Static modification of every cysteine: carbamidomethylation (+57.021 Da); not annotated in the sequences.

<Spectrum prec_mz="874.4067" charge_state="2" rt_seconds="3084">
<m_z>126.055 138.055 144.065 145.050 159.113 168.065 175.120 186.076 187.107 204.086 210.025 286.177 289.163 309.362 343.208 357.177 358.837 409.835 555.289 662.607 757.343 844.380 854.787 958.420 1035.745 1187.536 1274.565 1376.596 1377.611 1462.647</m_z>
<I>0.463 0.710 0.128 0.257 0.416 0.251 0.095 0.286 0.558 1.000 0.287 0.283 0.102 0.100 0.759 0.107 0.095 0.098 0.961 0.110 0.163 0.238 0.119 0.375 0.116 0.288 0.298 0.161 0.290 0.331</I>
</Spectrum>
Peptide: SVVSTSTQNSSDPDPAR - 99%
Formula: C69H114N22O31
Precursor mass error: -1.8 ppm
Explained intensity: 50%
Bond coverage: 10 of 16
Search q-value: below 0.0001
Order taken from the database: S1-V2, S4-T5, T7-Q8, S11-D12, P13-D14, P15-A16
Interpreted peaks:
  175.120 y1+
  343.208 y3+
  555.289 y5+
  757.343 y7+
  844.380 y8+
  958.420 y9+
  1187.536 y11+
  1274.565 y12+
  1462.647 y14+
  187.107 b2+
  286.177 b3+
  159.113 a2+

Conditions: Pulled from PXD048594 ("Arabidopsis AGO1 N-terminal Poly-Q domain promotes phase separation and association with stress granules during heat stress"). The analysed material came from Arabidopsis thaliana. The sample: material: seedlings, GFP immunoprecipitate. The protein sample was treated with trypsin for digestion. Run on Q Exactive Plus.